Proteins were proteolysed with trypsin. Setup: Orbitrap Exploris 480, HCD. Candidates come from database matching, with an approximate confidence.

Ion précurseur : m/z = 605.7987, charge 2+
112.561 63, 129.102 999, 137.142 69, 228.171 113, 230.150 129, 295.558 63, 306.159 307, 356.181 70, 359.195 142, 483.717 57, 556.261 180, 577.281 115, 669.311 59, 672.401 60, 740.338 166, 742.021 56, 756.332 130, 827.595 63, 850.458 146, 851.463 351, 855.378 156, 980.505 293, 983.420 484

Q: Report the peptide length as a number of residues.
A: 10 residues.

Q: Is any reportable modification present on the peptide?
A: No, none to report.

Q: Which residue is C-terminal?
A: Arginine, symbol R.

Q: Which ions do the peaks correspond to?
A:
y2 +MR: 306.159
y5 +GVD: 577.281
y6 +Y: 740.338
y7 +D: 855.378
y8 +Q: 983.420
y9^2 +K: 556.261
b2 +VK: 228.171

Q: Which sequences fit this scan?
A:
1. VKQDYGVDMR, firm, 99%

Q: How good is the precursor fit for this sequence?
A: Compared with the calculated m/z (605.7979), the error amounts to +1.4 ppm.

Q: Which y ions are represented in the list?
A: y2, y5, y6, y7, y8 and y9.

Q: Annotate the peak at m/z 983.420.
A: At m/z 983.420: y8, corresponding to the last 8 residues (QDYGVDMR), charge 1+.